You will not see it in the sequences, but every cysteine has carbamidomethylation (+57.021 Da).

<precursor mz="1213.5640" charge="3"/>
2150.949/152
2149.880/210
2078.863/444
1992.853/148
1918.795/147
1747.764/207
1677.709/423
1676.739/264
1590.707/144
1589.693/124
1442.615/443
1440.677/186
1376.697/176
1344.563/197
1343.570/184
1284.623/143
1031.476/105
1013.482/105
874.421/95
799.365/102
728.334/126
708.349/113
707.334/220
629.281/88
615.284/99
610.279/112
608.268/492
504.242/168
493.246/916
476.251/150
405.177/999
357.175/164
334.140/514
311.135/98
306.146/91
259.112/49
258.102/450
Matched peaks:
493.246 → y5
608.268 → y6 +D
707.334 → y7 +V
1343.570 → y13
1442.615 → y14 +V
1589.693 → y15 +F
1676.739 → y16 +S
1747.764 → y17 +A
2078.863 → y20 +SDE
2149.880 → y21 +A
334.140 → b3 +FGE
405.177 → b4 +A
504.242 → b5 +V
1031.476 → b10
1376.697 → b13 +VVF
615.284 → b6-H2O
1013.482 → b10-H2O
306.146 → a3
476.251 → a5
357.175 → VEQ internal
1344.563 → y13 iso1
1590.707 → y15 iso1
Sequence: FGEAVEQAQAVVFLASDEASFVN[-17.0265]GHDMVVDGGMTK
ID confidence: doubtful, 35%

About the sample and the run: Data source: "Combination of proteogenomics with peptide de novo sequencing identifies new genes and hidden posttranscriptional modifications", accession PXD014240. The origin of the sample is Sordaria macrospora. Conditions of this sample: strain: R19027 (wild type); genotype: wild type; genome: PRJNA391581; material: mycelium; time: 7 days; medium: BMM liquid medium; method: trypsin digestion, pH 8. Digested with trypsin.